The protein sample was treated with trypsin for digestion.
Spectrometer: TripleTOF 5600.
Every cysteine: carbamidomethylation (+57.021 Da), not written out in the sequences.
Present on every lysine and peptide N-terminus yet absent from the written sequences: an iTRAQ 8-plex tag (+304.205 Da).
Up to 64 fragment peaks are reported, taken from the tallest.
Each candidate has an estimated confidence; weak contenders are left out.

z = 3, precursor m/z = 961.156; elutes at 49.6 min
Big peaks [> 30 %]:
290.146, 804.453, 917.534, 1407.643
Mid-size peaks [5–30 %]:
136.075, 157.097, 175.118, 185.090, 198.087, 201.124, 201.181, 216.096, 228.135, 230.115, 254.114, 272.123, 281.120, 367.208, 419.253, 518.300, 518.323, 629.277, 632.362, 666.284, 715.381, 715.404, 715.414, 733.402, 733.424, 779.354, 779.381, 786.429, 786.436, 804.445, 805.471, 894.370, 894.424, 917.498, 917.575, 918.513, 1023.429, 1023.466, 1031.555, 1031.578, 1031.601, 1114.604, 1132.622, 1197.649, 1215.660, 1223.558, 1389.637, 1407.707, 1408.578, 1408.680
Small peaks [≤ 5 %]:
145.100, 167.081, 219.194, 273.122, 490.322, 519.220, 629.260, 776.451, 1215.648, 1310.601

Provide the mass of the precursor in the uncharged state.
That works out to 2880.446 Da: (m/z − 1.00728) × 3.

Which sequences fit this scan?
NVNTALNTTQIPSSIEDIFNDDR (confidence 99%)

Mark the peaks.
1407.643: y12 | 804.453: b5 | 917.534: b6 | 290.146: y2 | 419.253: b1 | 175.118: y1 | 632.362: b3 | 779.381: y6 | 1031.578: b7 | 518.323: b2 | 1023.429: y8 | 733.424: b4 | 666.284: y5 | 254.114: internal-PSS-H2O | 185.090: internal-PS | 216.096: internal-NT | 786.436: b5-H2O | 629.277: internal-PSSIED | 715.404: b4-H2O | 1132.622: b8 | 230.115: internal-TQ | 272.123: internal-PSS | 157.097: internal-PS-CO | 1114.604: b8-H2O | 1215.660: b9-H2O | 1223.558: y10 | 201.124: internal-SI | 228.135: internal-LN | 1389.637: y12-H2O | 198.087: internal-NT-H2O | 1310.601: y11 | 490.322: a2 | 519.220: y4 | 167.081: internal-PS-H2O | 273.122: y2-NH3

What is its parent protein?
NEDD8-activating enzyme E1 regulatory subunit (NAE1, A0ABI7W4F7), residues 250 to 272.

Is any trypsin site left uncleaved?
Missed sites: 0.

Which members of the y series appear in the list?
y1, y2, y4, y5, y6, y8, y10, y11 and y12.